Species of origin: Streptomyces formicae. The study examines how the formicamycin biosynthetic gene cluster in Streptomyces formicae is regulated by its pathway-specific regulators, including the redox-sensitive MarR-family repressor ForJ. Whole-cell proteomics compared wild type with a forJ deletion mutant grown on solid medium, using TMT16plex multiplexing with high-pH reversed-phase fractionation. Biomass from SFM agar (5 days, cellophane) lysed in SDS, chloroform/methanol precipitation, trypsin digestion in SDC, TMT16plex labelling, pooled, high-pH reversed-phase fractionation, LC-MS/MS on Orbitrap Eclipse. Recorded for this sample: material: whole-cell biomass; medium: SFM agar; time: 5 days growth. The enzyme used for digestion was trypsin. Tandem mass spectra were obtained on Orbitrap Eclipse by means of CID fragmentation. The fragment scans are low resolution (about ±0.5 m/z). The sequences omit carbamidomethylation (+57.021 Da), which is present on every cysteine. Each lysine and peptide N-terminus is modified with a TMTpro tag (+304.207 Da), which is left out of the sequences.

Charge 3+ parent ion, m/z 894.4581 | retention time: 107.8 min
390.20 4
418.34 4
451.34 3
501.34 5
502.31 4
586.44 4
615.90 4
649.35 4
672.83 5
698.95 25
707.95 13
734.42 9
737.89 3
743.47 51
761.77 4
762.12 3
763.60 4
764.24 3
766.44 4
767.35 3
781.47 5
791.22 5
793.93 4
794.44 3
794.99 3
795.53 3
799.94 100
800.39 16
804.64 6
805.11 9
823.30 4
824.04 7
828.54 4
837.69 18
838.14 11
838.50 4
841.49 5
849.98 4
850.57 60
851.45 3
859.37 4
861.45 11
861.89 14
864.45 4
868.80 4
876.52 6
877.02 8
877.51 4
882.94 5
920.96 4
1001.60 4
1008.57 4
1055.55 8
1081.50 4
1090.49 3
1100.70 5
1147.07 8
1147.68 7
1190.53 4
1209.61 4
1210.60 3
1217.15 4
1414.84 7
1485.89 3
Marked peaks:
y4: 390.20
y8: 850.57
y10 +GT: 1008.57
y13 +GGS: 1209.61
y16++ +FLE: 799.94
b1 +L: 418.34
b3 +PA: 586.44
b12++: 793.93
b13++ +S: 837.69
b19++: 1147.07
y8 iso1: 851.45
y13 iso1: 1210.60
Peptide call: LPAPVWDFLEGGSGTESMLSAGR
Probability correct: 90%
Chemical formula: C113[13C]7H186N28[15N]2O37S
Calculated mass: 2680.3491 Da
Precursor mass error: +1.2 ppm
Backbone bonds with an ion: 8 of 22
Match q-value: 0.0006
Protein: L-lactate dehydrogenase (KY5_6713, A0A291QJ43)
Precursor neutral mass: 2680.352 Da
Residues the ladder does not order: P2-A3, P4-D7, F8-E10, G14-T15, E16-L19, S20-R23